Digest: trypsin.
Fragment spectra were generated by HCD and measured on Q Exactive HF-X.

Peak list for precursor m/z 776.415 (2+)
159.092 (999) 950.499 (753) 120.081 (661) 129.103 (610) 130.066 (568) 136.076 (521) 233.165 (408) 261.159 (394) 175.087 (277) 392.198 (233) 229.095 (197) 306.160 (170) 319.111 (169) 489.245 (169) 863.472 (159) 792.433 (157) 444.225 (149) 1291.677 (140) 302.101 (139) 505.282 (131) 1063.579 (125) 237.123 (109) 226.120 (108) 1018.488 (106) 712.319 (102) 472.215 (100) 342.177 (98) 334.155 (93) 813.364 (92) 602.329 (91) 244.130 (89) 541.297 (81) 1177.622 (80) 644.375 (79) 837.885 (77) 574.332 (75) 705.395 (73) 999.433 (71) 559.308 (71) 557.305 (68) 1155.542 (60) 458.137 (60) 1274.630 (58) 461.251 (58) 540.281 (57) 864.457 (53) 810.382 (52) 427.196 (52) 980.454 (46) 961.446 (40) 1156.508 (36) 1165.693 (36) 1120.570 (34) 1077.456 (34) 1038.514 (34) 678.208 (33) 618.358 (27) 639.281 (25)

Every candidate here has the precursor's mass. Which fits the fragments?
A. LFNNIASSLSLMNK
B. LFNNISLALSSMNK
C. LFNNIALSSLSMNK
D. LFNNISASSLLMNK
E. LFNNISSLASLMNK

Best fit: D
Per candidate, the matched b and y ions number 11 for A, 9 for B, 8 for C, 13 for D and 10 for E.

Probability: 0.99
Peak identities:
m/z 120.081: immonium F
m/z 129.103: y1-18
m/z 229.095: internal-NN
m/z 233.165: a2
m/z 244.130: y2-17
m/z 261.159: b2
m/z 342.177: internal-NNI
m/z 392.198: y3
m/z 461.251: a4
m/z 472.215: b4-17
m/z 489.245: b4
m/z 505.282: y4
m/z 574.332: a5
m/z 602.329: b5
m/z 618.358: y5
m/z 705.395: y6
m/z 792.433: y7
m/z 863.472: y8
m/z 950.499: y9
m/z 1063.579: y10
m/z 1177.622: y11
m/z 1274.630: b12-17
m/z 1291.677: b12